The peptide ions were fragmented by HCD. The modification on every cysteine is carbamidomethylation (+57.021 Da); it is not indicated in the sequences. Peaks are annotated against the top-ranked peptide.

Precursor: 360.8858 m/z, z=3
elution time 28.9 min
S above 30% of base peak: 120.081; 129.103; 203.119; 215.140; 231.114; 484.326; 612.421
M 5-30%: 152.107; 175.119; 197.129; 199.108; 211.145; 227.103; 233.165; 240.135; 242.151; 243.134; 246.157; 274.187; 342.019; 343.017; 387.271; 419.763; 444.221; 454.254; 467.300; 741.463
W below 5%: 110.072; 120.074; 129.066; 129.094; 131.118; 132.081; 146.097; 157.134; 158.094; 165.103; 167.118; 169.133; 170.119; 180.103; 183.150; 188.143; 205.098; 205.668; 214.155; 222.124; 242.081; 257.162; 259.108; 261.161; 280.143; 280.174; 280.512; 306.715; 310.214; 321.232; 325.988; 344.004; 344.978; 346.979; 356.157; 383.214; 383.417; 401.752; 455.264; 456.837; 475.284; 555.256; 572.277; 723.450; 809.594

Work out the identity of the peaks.
175.119,y_1
274.187,y_2
387.271,y_3
484.326,y_4
612.421,y_5
306.715,y_5^2+
741.463,y_6
419.763,y_7^2+
243.134,b_2
158.094,y_1-17
257.162,y_2-17
467.300,y_4-17
723.450,y_6-18
475.284,y_8-18^2+
215.140,a_2
183.150,PL-28 internal
199.108,EP-28 internal
211.145,PL internal
227.103,EP internal
310.214,PLV internal

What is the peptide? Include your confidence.
1) LEPEKPLVR: confident, 99%

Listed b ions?
b2.

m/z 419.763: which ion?
The ion y_7^2+ gives the peak at m/z 419.763; it corresponds to the last 7 residues (PEKPLVR), charge 2+.

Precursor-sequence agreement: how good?
The theoretical value, m/z 360.8852, yields a relative error of +1.5 ppm.

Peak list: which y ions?
y1, y2, y3, y4, y5, y6 and y7.